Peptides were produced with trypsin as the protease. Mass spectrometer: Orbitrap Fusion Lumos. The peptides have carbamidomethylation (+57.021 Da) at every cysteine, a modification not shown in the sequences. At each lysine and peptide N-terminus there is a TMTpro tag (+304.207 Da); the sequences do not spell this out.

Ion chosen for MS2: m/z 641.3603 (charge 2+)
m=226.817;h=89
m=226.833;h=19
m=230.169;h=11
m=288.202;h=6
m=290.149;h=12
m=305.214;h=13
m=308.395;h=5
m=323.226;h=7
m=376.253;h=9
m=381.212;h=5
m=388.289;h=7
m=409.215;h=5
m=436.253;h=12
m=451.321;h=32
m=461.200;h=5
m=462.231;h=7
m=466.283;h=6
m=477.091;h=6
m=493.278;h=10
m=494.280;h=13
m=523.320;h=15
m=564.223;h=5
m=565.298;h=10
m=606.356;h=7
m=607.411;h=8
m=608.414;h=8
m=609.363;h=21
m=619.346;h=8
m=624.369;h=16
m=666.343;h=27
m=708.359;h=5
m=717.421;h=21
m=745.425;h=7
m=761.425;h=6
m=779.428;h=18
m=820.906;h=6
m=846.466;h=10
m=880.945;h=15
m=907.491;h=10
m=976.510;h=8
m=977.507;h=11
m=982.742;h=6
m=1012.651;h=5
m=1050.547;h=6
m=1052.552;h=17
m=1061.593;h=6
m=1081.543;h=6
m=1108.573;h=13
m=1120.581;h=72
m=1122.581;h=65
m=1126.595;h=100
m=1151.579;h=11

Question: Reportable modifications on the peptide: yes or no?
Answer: Negative.

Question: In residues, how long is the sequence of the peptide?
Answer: It contains 8 residues.

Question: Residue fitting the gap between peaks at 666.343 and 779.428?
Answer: The gap is 113.085, which matches leucine or isoleucine (L/I), residue mass 113.084.

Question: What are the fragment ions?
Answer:
* 288.202 = y2
* 305.214 = whole tag
* 436.253 = b1
* 565.298 = b2
* 666.343 = b3
* 717.421 = y6
* 779.428 = b4
* 846.466 = y7
* 907.491 = b5
* 976.510 = b6-H2O

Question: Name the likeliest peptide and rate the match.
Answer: METIQSLR
Match confidence: very strong

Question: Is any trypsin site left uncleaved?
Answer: It has none.

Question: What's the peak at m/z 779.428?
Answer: Ion: b4. m/z: 779.428. Corresponds to the first 4 residues (METI), charge 1+.